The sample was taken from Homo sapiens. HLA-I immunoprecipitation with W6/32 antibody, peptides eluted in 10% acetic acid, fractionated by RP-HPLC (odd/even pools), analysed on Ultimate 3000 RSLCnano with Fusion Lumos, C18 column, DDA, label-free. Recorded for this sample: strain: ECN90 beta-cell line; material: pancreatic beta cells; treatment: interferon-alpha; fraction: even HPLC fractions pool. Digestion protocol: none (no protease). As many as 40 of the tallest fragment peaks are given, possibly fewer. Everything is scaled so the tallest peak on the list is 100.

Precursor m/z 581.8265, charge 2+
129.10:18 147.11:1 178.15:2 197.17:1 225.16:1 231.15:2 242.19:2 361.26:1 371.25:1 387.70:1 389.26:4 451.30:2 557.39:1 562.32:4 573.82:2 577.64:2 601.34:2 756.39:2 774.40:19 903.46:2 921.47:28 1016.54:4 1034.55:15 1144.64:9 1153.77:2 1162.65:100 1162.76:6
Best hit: KLFPDKGTEK, probability 99%
Modified residues: none
Formula: C53H87N13O16
Calculated mass: 1161.6394 Da
Mass error: -0.8 ppm
Matched intensity: 88%
Bond coverage: 5 of 9
Protein match: DENN domain-containing protein 4C (DENND4C, Q5VZ89)
Species: Homo sapiens
Residues whose order the peaks leave open: P4-D5, K6-E9
Matched peaks: {"y1": 147.11, "y5": 562.32, "y7": 774.40, "y7++": 387.70, "y8": 921.47, "y9": 1034.55, "b2": 242.19, "b3": 389.26, "b5": 601.34, "b9": 1016.54, "y1-H2O": 129.10, "y7-H2O": 756.39, "y8-H2O": 903.46, "b2-NH3": 225.16, "b3-H2O": 371.25, "a3": 361.26, "precursor": 1162.65}